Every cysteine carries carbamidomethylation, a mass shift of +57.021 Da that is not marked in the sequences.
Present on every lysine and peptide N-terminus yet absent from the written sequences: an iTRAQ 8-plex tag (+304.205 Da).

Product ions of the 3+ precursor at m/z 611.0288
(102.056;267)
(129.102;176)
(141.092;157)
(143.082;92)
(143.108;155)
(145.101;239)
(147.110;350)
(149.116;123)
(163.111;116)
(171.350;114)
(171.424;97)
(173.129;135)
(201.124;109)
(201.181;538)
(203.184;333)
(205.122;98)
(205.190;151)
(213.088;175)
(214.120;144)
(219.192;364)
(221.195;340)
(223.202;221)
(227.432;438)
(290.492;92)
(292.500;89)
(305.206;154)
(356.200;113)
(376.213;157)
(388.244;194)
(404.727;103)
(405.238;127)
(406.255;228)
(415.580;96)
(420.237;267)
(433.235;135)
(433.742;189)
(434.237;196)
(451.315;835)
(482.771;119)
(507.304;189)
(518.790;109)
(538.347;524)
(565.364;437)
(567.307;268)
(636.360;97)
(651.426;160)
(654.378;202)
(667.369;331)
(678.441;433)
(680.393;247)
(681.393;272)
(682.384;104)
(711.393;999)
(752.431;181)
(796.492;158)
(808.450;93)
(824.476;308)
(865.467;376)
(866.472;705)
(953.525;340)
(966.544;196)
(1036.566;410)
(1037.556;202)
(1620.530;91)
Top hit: TTFGLETVLNK [secure, 99%]
Modified residues: only the fixed ones
Elemental formula: C69[13C]14H139N19[15N]2O24
Calculated monoisotopic mass: 1830.0712 Da
Precursor error: -3.6 ppm
Matched intensity: 25%
Cleavages seen: 8 of 10
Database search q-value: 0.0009
Source protein: Intercellular adhesion molecule 1 (ICAM1, A0A452ETY7)
Protein positions: 56-66
Observed mass: 1830.065 Da
Residues the ladder does not order: T7-V8, L9-N10
Peak assignments:
- b4, 711.393
- y1, 451.315
- y3, 678.441
- b6, 953.525
- b5, 824.476
- imm E, 102.056
- b1, 406.255
- b3, 654.378
- b2, 507.304
- b3-H2O, 636.360

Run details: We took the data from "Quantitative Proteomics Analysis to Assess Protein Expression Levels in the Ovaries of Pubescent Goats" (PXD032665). Taxon: Capra hircus. Recorded for this sample: strain: Anhui white goat; material: ovary; itraq mix: prepubertal and pubertal ovaries. Digested with trypsin. Acquisition instrument: Q Exactive HF.